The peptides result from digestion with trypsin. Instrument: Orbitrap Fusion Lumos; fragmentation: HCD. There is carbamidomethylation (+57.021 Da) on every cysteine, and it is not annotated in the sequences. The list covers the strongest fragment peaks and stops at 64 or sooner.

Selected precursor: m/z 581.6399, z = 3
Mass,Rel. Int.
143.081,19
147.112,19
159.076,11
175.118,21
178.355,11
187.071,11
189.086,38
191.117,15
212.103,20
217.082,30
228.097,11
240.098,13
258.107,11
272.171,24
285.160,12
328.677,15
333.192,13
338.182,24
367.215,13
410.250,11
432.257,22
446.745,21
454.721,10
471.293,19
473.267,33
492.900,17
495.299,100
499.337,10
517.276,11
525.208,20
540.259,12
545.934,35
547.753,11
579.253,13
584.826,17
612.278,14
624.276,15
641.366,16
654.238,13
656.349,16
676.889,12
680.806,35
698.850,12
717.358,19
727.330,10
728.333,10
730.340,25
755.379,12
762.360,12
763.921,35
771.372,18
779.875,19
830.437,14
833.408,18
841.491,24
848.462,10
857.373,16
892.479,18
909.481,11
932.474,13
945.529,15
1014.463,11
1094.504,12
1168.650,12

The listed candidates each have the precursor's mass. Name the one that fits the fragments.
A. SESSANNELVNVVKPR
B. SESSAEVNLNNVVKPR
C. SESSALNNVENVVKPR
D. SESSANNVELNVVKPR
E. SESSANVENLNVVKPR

Answer: C

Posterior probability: 0.99
Fragment matches: 189.09: a2+ | 763.92: y14++ | 217.08: b2+ | 272.17: y2+ | 841.49: y7+ | 175.12: y1+ | 584.83: y10++ | 641.37: y11++ | 676.89: y12++ | 1168.65: y10+ | 499.34: y4+